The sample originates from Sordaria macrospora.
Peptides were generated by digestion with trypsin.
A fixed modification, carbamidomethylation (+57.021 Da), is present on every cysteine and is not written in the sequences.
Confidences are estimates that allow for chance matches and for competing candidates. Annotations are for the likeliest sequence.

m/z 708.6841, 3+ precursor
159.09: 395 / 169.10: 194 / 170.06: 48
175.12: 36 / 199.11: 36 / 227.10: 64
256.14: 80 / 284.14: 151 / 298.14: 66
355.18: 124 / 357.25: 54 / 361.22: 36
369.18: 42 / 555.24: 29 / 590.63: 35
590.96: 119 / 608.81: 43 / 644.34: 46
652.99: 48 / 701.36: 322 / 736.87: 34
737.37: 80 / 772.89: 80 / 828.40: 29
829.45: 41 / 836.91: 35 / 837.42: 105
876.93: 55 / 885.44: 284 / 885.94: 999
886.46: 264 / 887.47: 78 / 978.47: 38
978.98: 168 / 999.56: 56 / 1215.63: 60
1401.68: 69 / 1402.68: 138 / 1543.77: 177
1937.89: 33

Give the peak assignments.
175.12 is y_1 +R, 361.22 is y_3 +SV, 644.34 is y_6 +GPE, 701.36 is y_7 +G, 829.45 is y_8 +K, 999.56 is y_10 +LG, 1215.63 is y_12 +SE, 1401.68 is y_14 +GE, 736.87 is y_15²⁺ +A, 1543.77 is y_16 +A, 836.91 is y_17²⁺ +E, 885.44 is y_18²⁺ +P, 590.63 is y_18³⁺, 978.47 is y_19²⁺ +W, 169.10 is b_2 +AP, 355.18 is b_3 +W, 828.40 is y_17-NH3²⁺, 876.93 is y_18-NH3²⁺, 199.11 is int PE-CO, 227.10 is int PE, 256.14 is int PW-CO, 284.14 is int PW, 298.14 is int PEA, 369.18 is int PEAA, 555.24 is int PEAAGE, 159.09 is immonium W

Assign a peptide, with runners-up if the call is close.
1. APWPEAAGESELGKGGPESVR	very strong